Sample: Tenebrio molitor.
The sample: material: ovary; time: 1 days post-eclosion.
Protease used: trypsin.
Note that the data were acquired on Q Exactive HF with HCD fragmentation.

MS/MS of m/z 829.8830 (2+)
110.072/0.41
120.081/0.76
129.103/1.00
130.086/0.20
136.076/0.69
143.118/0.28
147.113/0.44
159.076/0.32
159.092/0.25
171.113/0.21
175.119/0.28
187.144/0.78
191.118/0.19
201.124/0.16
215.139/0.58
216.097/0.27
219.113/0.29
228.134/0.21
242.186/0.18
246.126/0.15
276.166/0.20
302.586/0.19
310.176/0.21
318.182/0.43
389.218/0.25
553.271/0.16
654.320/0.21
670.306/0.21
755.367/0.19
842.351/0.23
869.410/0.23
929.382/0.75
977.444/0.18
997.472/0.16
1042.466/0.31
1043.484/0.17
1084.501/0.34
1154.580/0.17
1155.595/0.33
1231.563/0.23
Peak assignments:
147.113 y1
310.176 y2
670.306 y6
842.351 y8
929.382 y9
1042.466 y10
215.139 b2
129.103 y1-H2O
130.086 y1-NH3
187.144 a2
136.076 imm. Y
159.092 imm. W
Possible identities:
  TLESWISGDTSGDYK | 99%
Modifications: none | Formula: C72H107N17O28 | Matched intensity: 44% | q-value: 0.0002 | Source protein: DNA-directed RNA polymerase subunit (GEV33_012226, A0A8J6L3N3) | Residues: 2846-2860 | Order not shown by the fragments: T1-L2, E3-W5, G8-D9, T10-D13
Likely also present: SAASNVAAAAVQSQFSQNTTNTRY, charge 3, m/z 829.73; its peaks: b2 159.076, y4 553.271, y5 654.320, y6 755.367, y7 869.410, y8 997.472, y9 1084.501, y10 1231.563